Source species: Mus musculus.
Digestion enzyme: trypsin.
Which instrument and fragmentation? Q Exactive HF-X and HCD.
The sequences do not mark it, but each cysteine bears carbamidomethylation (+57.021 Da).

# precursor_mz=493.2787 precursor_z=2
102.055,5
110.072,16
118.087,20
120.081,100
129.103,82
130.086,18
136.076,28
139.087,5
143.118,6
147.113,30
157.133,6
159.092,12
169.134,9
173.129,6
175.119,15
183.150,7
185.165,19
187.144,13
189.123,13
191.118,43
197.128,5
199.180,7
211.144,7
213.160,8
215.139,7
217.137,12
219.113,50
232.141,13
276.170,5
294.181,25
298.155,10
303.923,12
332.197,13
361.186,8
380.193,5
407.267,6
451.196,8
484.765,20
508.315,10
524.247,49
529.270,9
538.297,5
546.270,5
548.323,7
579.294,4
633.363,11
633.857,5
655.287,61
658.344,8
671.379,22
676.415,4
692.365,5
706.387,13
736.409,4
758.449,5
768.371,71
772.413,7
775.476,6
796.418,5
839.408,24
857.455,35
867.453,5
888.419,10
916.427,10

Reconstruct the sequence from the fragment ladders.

Neutral mass 984.543 Da (precursor m/z 493.2787, 2+).

y series read C-terminus first; origin at water plus a proton (19.018):
y1 147.113: +128.095 = K
y2 294.181: +147.068 = F
y3 407.267: +113.086 = L/I
y4 508.315: +101.048 = T
y5 671.379: +163.064 = Y
y6 857.455: +186.076 = W
Remaining mass between the last y ion and MH+: 128.10 = K

So the match is KWYTIFK, and its mass works out to 984.543 Da. The steps do not tell L from I, so the letters chosen there are not shown by the ladders.

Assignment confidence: secure
Peak assignments:
y1: 147.11
y2: 294.18
y3: 407.27
y4: 508.32
y5: 671.38
y6: 857.46
b4: 579.29
y1-H2O: 129.10
y1-NH3: 130.09
y2-H2O: 276.17
b2-NH3: 298.16
prec-NH3++: 484.77
internal WYT: 451.20
imm. F: 120.08
imm. Y: 136.08
imm. W: 159.09
Likely interfering peptide: FALMYEGR/2 at m/z 493.74, with y1 175.12, b2 219.11, y2 232.14, b3 332.20, y3 361.19, y4 524.25, y5 655.29, y6 768.37, y7 839.41